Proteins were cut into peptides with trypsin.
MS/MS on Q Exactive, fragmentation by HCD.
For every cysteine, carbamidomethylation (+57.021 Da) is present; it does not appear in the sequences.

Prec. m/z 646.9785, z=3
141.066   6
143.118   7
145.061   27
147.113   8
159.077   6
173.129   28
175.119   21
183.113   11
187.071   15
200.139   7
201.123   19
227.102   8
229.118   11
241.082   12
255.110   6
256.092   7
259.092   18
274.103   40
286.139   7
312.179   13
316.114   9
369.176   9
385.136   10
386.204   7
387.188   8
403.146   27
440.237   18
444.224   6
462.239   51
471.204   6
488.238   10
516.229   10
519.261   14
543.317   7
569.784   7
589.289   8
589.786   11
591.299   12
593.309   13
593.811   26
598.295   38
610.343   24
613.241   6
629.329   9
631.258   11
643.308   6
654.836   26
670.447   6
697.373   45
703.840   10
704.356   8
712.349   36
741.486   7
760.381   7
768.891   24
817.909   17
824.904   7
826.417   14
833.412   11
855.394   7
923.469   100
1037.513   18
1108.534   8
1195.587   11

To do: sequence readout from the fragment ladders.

The 3+ precursor ion, m/z 646.9785, has neutral mass 1937.914 Da.

Series: y; read from: C-terminus; start: water plus a proton (19.018):
y1 175.119: +156.101 = R
y2 312.179: +137.060 = H
y3 440.237: +128.058 = Q
y5 610.343: +170.106 = possibly A + V, or G + L/I (order not shown)
y6 697.373: +87.030 = S
y7 826.417: +129.044 = E
y8 923.469: +97.052 = P
y9 1037.513: +114.044 = N
y11 1195.587: +158.074 = possibly A + S, or G + T (order not shown)
What is left from the last y ion to MH+: 743.33 = a gap, left open

For the b series, read from the N-terminus and start from a proton (1.007):
b2 145.061: +144.054 = possibly G + S (order not shown)
b3 274.103: +129.042 = E
b4 403.146: +129.043 = E
b5 516.229: +113.083 = L/I
b6 631.258: +115.029 = D

Given the precursor mass, the b ion at 631.258 and the y ion at 1195.587 break bonds that are 113.08 apart: L/I

That gives [144.054 Da]EELDL[158.074 Da]NPES[170.106 Da]QHR; these steps do not settle the rest. Read L as L or I.

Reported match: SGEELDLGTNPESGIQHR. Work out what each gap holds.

SG weighs 144.053, for the gap of 144.054.
GT weighs 158.069, for the gap of 158.074.
GI weighs 170.106, for the gap of 170.106.
Peptide mass: 1937.908 Da (calculated).

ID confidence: 99%
Assignments: internal-GT-H2O (141.07) | b2 (145.06) | internal-GT (159.08) | y1 (175.12) | internal-GE (187.07) | internal-LD-CO (201.12) | internal-PE (227.10) | internal-LD (229.12) | internal-EE-H2O (241.08) | b3-H2O (256.09) | internal-EE (259.09) | b3 (274.10) | internal-DLG (286.14) | y2 (312.18) | internal-GEE (316.11) | b4-H2O (385.14) | internal-LGTN (386.20) | internal-DLGT (387.19) | b4 (403.15) | y3 (440.24) | y8²⁺ (462.24) | a5 (488.24) | b5 (516.23) | y9²⁺ (519.26) | y10²⁺ (569.78) | y11-H2O²⁺ (589.29) | y11-NH3²⁺ (589.79) | y11²⁺ (598.30) | y5 (610.34) | b6-H2O (613.24) | b6 (631.26) | y12²⁺ (654.84) | y6 (697.37) | y13-NH3²⁺ (703.84) | y13²⁺ (712.35) | y14-NH3²⁺ (760.38) | y14²⁺ (768.89) | y15-NH3²⁺ (824.90) | y7 (826.42) | y15²⁺ (833.41) | y8 (923.47) | y9 (1037.51) | y11 (1195.59)